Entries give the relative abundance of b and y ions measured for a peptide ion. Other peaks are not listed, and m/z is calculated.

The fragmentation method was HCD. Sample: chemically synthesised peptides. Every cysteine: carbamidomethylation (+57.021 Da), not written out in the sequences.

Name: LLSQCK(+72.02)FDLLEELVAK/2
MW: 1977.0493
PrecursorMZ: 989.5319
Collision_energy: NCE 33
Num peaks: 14
147.113 92 y1
218.150 73 y2
227.175 77 b2
314.207 36 b3
317.218 41 y3
430.302 22 y4
442.266 25 b4
688.388 54 y6
801.472 42 y7
914.556 33 y8
949.481 26 b7
1029.583 57 y9
1176.651 100 y10
1376.767 45 y11

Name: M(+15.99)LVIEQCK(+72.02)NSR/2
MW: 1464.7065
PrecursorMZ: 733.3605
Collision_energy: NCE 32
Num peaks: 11
175.119 42 y1
261.127 89 b2
360.195 100 b3
376.194 10 y3
432.703 1 y6 2+
473.279 12 b4
576.310 12 y4
602.322 2 b5
602.789 2 b9 2+
730.380 1 b6
736.341 4 y5

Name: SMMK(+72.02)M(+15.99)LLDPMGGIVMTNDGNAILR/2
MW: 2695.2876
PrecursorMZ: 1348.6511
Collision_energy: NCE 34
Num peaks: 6
175.119 49 y1
288.203 24 y2
550.236 27 b4
643.389 100 y6
872.458 21 y8
973.506 23 y9

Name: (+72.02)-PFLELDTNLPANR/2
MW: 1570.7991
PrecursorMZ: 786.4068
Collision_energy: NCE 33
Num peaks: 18
170.081 56 b1
175.119 14 y1
317.150 98 b2
360.199 4 y3
430.234 51 b3
457.252 100 y4
559.276 32 b4
570.336 19 y5
672.360 6 b5
684.379 14 y6
785.426 38 y7
888.435 3 b7
900.453 53 y8
1013.537 54 y9
1115.562 6 b9
1142.580 43 y10
1255.664 10 y11
1402.733 6 y12

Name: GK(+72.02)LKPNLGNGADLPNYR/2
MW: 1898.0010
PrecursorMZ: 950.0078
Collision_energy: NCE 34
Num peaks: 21
175.119 10 y1
258.145 66 b2
338.182 2 y2
371.229 17 b3
549.278 15 y4
596.377 3 b5
662.362 48 y5
700.849 6 y13 2+
764.897 7 y14 2+
777.389 2 y6
821.439 2 y15 2+
823.504 1 b7
905.448 6 y8
1019.490 5 y9
1076.512 20 y10
1189.596 6 y11
1237.654 4 b12
1303.639 7 y12
1400.692 100 y13
1528.787 5 y14
1641.871 4 y15

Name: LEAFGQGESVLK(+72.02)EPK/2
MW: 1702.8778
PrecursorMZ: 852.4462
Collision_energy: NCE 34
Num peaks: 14
147.113 40 y1
243.134 69 b2
244.166 100 y2
314.171 33 b3
373.208 30 y3
573.324 10 y4
686.408 11 y5
785.477 14 y6
872.509 15 y7
1058.573 29 y9
1186.631 6 y10
1243.653 26 y11
1390.721 6 y12
1461.758 14 y13

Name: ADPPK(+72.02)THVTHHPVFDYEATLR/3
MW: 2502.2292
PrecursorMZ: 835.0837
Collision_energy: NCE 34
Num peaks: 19
175.119 16 y1
187.071 4 b2
284.124 3 b3
288.203 4 y2
389.251 2 y3
460.288 7 y4
557.282 5 y9 2+
605.809 34 y10 2+
674.338 13 y11 2+
793.392 4 y13 2+
842.926 4 y14 2+
911.455 6 y15 2+
961.979 8 y16 2+
1110.563 12 y18 2+
1113.557 10 y9
1159.090 5 y19 2+
1210.610 100 y10
1347.669 6 y11
1585.776 3 y13